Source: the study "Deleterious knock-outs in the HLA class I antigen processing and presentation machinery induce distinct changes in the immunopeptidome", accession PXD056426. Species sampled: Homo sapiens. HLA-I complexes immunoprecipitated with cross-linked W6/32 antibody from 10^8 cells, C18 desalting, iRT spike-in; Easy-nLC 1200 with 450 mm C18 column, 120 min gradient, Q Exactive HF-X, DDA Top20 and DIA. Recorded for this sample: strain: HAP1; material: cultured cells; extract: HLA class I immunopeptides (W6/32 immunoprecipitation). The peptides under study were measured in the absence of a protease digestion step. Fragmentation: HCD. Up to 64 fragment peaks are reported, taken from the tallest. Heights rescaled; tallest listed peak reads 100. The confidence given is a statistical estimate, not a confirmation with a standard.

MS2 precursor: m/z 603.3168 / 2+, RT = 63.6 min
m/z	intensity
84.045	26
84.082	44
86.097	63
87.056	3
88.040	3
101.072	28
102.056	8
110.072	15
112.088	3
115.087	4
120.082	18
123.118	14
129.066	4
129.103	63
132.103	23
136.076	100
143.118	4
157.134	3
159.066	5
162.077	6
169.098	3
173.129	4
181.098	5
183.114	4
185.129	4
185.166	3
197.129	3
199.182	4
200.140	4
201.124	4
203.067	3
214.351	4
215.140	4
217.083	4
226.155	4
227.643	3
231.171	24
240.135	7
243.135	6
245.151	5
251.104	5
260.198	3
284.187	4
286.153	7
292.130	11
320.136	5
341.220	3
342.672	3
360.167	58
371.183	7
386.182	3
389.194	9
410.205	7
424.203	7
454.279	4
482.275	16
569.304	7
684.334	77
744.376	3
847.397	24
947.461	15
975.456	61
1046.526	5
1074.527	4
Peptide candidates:
1. REPVSDYQVL	0.99
PTMs: none; Chemical formula: C53H84N14O18; Monoisotopic mass: 1204.6088 Da; Mass error: +8.5 ppm; Backbone bonds with an ion: 7 of 9; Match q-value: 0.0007; Taxon: Homo sapiens
Peak labels:
y1 132.103
y2 231.171
b2 286.153
b4 482.275
b5 569.304
b6 684.334
b6²⁺ 342.672
b7 847.397
b7²⁺ 424.203
b8 975.456
b9 1074.527
y3-H2O 341.220
a4 454.279
a8 947.461
a9 1046.526
int. PV 197.129
int. SD 203.067
int. YQ 292.130
E-H2O immonium 84.045
L/I immonium 86.097
D immonium 88.040
Q immonium 101.072
E immonium 102.056
R-NH3 immonium 112.088
Y immonium 136.076